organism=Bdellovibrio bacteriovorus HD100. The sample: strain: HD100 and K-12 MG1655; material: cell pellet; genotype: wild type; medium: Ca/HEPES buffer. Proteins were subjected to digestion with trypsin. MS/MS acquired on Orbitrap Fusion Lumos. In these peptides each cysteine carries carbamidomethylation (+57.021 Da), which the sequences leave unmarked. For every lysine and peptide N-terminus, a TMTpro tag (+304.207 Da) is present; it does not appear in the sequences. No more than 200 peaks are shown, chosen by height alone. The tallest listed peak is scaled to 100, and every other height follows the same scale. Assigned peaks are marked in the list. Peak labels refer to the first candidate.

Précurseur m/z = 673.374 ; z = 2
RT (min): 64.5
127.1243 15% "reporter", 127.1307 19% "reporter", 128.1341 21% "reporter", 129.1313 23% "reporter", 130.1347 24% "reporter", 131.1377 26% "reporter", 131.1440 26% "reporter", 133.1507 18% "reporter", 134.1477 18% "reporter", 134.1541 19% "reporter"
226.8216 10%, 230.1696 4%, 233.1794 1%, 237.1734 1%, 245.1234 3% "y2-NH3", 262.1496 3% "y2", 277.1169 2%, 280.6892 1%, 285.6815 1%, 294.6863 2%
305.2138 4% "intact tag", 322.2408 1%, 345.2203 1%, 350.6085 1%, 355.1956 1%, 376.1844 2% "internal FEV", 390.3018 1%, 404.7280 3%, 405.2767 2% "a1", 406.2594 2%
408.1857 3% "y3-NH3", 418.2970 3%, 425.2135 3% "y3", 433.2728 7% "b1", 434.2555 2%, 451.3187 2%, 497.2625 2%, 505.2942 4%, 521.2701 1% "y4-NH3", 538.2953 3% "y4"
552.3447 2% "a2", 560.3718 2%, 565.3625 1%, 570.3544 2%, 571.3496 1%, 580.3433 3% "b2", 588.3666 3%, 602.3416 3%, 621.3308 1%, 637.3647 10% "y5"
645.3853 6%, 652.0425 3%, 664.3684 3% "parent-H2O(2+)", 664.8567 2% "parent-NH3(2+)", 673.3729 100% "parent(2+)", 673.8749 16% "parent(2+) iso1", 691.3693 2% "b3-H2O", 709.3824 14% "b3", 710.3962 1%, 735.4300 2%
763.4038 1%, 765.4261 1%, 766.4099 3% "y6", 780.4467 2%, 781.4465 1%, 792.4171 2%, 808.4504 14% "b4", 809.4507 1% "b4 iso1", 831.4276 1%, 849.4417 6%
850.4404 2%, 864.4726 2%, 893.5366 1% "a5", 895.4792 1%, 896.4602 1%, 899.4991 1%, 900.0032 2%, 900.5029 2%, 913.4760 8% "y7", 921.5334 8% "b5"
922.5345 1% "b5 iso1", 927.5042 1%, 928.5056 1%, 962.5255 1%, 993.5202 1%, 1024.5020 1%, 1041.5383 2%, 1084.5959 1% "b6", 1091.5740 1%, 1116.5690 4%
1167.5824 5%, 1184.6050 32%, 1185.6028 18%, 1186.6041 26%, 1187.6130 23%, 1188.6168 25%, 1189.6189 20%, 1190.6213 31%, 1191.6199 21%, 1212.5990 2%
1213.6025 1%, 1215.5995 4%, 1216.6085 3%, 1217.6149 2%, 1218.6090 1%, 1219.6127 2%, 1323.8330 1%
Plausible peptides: {"QFEVLYSR": "very high, 99%"}
PTMs: only the fixed ones
Calculated mass: 1344.7362 Da
Cleavages seen: 6 of 7
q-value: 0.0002
Protein: Predicted permease YjgP/YjgQ family (Bd2471, Q6MKD0)
Position in protein: 133-140
Organism: Bdellovibrio bacteriovorus
Observed mass: 1344.733 Da
Order not shown by the fragments: S7-R8